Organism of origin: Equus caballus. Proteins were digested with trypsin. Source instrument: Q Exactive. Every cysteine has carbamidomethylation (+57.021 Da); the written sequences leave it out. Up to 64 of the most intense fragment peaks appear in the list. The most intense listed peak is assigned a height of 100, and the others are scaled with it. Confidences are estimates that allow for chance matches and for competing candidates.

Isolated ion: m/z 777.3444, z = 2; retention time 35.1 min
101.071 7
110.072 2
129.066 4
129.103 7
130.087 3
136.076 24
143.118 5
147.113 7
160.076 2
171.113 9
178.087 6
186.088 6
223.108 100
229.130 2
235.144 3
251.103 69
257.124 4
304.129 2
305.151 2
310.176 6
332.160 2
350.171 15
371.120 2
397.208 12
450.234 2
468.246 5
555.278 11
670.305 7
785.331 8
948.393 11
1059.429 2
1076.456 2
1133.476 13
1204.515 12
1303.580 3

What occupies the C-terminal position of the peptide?
The residue is lysine (K).

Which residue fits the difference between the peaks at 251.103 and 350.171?
Observed 99.068, residue mass 99.068, matched to valine (V).

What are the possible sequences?
SYVAGQYDDSASYK
Conf.: 0.99

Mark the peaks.
mz,ion
147.11,y1
310.18,y2
397.21,y3
468.25,y4
555.28,y5
670.31,y6
785.33,y7
948.39,y8
1076.46,y9
1133.48,y10
1204.52,y11
1303.58,y12
251.10,b2
350.17,b3
129.10,y1-H2O
130.09,y1-NH3
450.23,y4-H2O
1059.43,y9-NH3
332.16,b3-H2O
223.11,a2
129.07,internal-AG
143.12,internal-VA-CO
171.11,internal-VA
186.09,internal-GQ
257.12,internal-AGQ
101.07,Imm-Q
136.08,Imm-Y

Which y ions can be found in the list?
y1, y2, y3, y4, y5, y6, y7, y8, y9, y10, y11 and y12.

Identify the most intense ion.
m/z 223.108 represents a2, namely the first 2 residues (SY), charge 1+, minus CO.